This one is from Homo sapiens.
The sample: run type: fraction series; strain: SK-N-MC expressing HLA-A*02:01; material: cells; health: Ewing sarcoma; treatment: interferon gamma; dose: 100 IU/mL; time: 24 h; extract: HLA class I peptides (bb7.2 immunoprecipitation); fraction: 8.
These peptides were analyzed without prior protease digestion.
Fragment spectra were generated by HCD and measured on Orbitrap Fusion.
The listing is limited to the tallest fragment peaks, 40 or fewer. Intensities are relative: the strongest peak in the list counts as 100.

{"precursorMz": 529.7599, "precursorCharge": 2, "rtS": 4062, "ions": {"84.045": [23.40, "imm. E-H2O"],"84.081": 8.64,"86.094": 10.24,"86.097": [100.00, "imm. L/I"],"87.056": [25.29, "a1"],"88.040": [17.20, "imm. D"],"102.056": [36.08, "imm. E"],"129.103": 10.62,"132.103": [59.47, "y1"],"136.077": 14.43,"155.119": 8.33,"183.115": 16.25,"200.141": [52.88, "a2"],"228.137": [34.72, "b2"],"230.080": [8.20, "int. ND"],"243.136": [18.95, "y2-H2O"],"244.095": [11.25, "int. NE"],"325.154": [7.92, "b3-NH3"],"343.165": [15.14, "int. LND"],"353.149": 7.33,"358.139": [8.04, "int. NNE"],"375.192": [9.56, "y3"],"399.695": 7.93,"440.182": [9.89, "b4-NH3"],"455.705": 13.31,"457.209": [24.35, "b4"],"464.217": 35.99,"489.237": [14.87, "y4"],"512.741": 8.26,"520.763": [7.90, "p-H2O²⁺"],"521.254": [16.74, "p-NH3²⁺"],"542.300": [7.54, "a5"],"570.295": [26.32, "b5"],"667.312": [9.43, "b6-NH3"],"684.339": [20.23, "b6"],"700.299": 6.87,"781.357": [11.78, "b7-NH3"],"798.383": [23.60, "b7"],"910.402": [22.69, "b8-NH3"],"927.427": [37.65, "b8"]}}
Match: NLNDLNNEL
Match probability: 0.95
Modifications: none
Chemical formula: C43H71N13O18
Precursor mass error: +1.2 ppm
Share of listed intensity explained: 82%
Bonds covered: 6 of 8
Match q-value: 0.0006
Organism: Homo sapiens
Observed mass: 1057.505 Da
Residues whose order the peaks leave open: N1-L2, N3-D4